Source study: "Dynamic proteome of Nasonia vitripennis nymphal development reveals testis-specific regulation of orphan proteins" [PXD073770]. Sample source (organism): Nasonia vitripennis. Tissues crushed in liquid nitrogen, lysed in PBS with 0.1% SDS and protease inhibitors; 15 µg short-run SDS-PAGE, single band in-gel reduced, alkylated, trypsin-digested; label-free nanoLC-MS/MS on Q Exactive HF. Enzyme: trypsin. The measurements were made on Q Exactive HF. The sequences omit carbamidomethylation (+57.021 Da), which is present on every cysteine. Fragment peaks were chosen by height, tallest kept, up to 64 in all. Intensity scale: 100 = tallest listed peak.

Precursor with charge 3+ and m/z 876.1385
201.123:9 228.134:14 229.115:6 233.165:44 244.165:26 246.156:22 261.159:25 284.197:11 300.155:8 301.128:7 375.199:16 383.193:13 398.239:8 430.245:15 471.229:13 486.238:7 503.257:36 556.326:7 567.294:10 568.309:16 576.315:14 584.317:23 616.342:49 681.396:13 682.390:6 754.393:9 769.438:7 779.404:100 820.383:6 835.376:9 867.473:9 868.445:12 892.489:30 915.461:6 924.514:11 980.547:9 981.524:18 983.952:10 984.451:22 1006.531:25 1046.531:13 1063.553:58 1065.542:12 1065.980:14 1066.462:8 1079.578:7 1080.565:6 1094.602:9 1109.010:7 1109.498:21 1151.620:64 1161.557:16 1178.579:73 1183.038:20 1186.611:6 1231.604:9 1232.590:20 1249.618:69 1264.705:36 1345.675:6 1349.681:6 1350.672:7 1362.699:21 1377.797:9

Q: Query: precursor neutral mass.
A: Using (m/z − 1.00728) × 3, the mass is 2625.394 Da.

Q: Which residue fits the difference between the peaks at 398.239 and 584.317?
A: Gap 186.078: tryptophan (W), residue mass 186.079.

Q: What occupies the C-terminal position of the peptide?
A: It is arginine (R).

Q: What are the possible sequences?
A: GIINWGKPVADILADGNLYIQEAR
Est. probability: 0.99

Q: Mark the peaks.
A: 228.134: int. IN; 246.156: y2; 284.197: b3; 300.155: int. ADI; 301.128: int. NW; 375.199: y3; 383.193: int. PVAD; 398.239: b4; 503.257: y4; 556.326: a5; 567.294: b5-NH3; 576.315: b11^2; 584.317: b5; 616.342: y5; 769.438: b7; 779.404: y6; 892.489: y7; 1006.531: y8; 1046.531: y9-NH3; 1063.553: y9; 1151.620: b11; 1161.557: y10-NH3; 1178.579: y10; 1231.604: y11-H2O; 1232.590: y11-NH3; 1249.618: y11; 1264.705: b12; 1345.675: y12-NH3; 1362.699: y12; 1377.797: b13

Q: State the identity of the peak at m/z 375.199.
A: The peak at m/z 375.199 is y3: the last 3 residues (EAR), charge 1+.

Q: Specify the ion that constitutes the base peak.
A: Ion y6 is the peak at m/z 779.404: the last 6 residues (YIQEAR), charge 1+.

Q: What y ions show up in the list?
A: y2, y3, y4, y5, y6, y7, y8, y9, y10, y11 and y12.